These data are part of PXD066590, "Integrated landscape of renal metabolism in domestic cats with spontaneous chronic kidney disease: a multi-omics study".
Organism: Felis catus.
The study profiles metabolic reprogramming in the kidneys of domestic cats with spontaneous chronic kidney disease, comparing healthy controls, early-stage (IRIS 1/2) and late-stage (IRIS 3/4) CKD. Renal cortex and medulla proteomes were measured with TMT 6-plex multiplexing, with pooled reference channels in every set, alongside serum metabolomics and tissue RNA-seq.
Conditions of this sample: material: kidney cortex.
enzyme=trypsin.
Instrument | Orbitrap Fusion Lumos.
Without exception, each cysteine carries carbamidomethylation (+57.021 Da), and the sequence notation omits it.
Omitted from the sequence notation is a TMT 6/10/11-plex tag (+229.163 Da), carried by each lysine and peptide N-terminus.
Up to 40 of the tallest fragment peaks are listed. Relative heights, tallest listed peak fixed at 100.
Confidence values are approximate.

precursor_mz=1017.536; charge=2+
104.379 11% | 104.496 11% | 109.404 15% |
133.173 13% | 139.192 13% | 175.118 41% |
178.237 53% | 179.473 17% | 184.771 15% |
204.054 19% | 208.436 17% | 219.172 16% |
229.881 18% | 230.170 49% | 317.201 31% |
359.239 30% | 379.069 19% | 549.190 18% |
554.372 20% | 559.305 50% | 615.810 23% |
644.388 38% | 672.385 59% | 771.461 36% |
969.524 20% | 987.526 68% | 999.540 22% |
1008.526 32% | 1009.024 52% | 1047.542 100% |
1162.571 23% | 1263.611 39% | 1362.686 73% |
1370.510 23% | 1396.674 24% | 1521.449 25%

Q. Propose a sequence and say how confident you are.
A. SQNIVTDSSSLNAEAIR
Probability: 99%

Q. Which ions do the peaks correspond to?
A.
m/z 175.12: y1
m/z 230.17: whole tag
m/z 317.20: b1
m/z 359.24: y3
m/z 559.31: b3
m/z 644.39: a4
m/z 672.39: b4
m/z 771.46: b5
m/z 969.52: b7-H2O
m/z 987.53: b7
m/z 1008.53: parent-H2O^2
m/z 1009.02: parent-NH3^2
m/z 1047.54: y10
m/z 1162.57: y11
m/z 1263.61: y12
m/z 1362.69: y13

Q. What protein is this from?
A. Spectrin beta chain (SPTBN1, A0ABI7VQT8), residues 1550 to 1566.

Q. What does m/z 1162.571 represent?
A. m/z 1162.571 represents y11, namely the last 11 residues (DSSSLNAEAIR), charge 1+.

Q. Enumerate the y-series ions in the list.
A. y1, y3, y10, y11, y12 and y13.